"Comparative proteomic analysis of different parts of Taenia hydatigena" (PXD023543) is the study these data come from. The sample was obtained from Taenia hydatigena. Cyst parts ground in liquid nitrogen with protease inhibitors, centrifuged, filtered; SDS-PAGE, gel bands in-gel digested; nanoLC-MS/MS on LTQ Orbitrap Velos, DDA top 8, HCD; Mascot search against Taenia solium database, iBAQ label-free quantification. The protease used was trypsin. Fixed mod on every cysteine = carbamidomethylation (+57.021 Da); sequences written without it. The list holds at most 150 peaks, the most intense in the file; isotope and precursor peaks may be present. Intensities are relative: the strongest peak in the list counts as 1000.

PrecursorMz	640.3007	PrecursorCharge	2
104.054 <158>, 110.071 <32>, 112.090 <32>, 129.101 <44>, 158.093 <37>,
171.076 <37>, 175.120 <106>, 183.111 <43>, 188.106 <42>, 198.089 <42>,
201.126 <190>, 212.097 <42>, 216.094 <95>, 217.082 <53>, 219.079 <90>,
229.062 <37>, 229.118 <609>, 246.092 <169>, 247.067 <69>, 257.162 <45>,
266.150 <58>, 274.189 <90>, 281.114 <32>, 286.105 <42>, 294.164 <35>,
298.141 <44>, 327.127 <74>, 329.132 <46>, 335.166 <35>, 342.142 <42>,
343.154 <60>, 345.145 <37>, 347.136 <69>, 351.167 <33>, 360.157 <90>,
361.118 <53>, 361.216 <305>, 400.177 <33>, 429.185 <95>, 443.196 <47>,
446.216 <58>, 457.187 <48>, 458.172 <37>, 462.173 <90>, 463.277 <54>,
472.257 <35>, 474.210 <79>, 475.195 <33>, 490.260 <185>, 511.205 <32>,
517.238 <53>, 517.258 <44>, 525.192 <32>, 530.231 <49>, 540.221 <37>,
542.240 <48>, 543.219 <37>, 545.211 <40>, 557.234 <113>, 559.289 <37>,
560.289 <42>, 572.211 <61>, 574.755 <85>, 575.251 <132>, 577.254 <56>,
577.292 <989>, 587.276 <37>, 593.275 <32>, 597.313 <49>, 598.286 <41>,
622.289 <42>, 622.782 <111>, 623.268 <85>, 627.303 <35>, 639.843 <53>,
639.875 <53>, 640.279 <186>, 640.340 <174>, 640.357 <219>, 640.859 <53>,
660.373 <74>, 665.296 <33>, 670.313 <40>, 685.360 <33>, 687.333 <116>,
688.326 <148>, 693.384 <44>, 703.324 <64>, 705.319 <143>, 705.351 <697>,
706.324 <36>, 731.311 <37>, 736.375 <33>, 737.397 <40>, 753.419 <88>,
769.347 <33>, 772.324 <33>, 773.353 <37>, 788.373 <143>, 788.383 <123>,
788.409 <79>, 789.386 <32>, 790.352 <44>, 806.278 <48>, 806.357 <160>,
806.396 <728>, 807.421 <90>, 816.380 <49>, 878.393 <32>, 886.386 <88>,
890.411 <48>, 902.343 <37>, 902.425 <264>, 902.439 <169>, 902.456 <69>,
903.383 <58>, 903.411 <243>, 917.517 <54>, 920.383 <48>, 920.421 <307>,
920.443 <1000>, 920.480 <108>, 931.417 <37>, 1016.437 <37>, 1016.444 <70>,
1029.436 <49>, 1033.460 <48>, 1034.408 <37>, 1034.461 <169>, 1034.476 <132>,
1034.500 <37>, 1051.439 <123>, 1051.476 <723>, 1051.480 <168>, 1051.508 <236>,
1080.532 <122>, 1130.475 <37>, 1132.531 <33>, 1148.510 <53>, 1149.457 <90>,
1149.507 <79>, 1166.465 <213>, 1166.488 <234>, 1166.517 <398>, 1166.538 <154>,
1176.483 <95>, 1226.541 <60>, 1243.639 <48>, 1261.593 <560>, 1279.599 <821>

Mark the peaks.
| m/z | ion |
|---|---|
| 175.120 | y1 |
| 274.189 | y2 |
| 361.216 | y3 |
| 490.260 | y4 |
| 577.292 | y5 |
| 705.351 | y6 |
| 806.396 | y7 |
| 920.443 | y8 |
| 1051.480 | y9 |
| 1166.517 | y10 |
| 229.118 | b2 |
| 360.157 | b3 |
| 474.210 | b4 |
| 575.251 | b5 |
| 790.352 | b7 |
| 158.093 | y1-NH3 |
| 257.162 | y2-NH3 |
| 472.257 | y4-H2O |
| 559.289 | y5-H2O |
| 687.333 | y6-H2O |
| 688.326 | y6-NH3 |
| 788.383 | y7-H2O |
| 902.439 | y8-H2O |
| 903.411 | y8-NH3 |
| 1033.460 | y9-H2O |
| 1034.461 | y9-NH3 |
| 517.238 | y9-H2O 2+ |
| 1148.510 | y10-H2O |
| 1149.507 | y10-NH3 |
| 574.755 | y10-H2O 2+ |
| 342.142 | b3-H2O |
| 557.234 | b5-H2O |
| 772.324 | b7-H2O |
| 902.343 | b8-NH3 |
| 201.126 | a2 |
| 1279.599 | precursor |
| 217.082 | int SE |
| 246.092 | int MN |
| 347.136 | int MNT |
| 361.118 | int DMN |
| 475.195 | int MNTQ |
| 104.054 | imm(M) |
| 789.386 | y7-H2O isotope |

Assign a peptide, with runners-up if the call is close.
IDMNTQSESVR (very high, 99%)

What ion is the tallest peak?
m/z 920.443 corresponds to y8, i.e. the last 8 residues (NTQSESVR), charge 1+.

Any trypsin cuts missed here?
No.